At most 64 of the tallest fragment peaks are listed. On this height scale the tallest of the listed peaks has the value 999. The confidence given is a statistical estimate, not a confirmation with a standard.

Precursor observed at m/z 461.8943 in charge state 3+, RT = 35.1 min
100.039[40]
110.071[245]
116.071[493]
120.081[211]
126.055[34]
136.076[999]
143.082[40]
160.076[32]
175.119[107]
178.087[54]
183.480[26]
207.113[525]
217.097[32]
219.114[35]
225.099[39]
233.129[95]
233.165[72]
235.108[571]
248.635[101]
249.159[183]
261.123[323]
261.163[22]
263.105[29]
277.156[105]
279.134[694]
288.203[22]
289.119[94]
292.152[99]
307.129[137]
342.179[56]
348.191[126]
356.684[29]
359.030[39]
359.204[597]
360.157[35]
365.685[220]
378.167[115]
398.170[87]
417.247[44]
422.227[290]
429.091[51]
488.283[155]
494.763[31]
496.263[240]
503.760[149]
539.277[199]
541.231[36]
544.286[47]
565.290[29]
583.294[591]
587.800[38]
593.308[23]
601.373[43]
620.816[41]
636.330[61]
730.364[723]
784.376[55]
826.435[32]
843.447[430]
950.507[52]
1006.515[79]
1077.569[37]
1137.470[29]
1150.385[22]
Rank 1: [Acetyl]-TYAYLFSHPSR, probability 99%
Modified residues: acetylation on the N-terminus | Molecular formula: C65H90N16O18 | Calculated monoisotopic mass: 1382.6619 Da | Share of listed intensity explained: 84% | Protein: Bile salt-activated lipase (CEL, P19835) | Residues: 433-443 | Stretches of unproven order: P9-S10
Peak labels:
110.071	imm(H)
116.071	a1
120.081	imm(F)
136.076	imm(Y)
175.119	y1
207.113	int. YA-CO
225.099	int. SH
235.108	int. YA
248.635	y4 2+
249.159	int. YL-CO
277.156	int. YL
279.134	a2
289.119	b2-H2O
292.152	y5 2+
307.129	b2
342.179	y3-NH3
348.191	int. AYL
356.684	y6-H2O 2+
359.204	y3
360.157	b3-H2O
365.685	y6 2+
378.167	b3
398.170	int. YAY
422.227	y7 2+
496.263	y4
503.760	y8 2+
539.277	y9 2+
541.231	b4
565.290	y5-H2O
583.294	y5
620.816	y10 2+
730.364	y6
843.447	y7
1006.515	y8

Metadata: The sample material stems from Homo sapiens. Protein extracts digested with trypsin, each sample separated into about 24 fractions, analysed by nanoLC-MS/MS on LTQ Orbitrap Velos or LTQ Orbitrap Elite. Protease: trypsin. The method of fragmentation was HCD.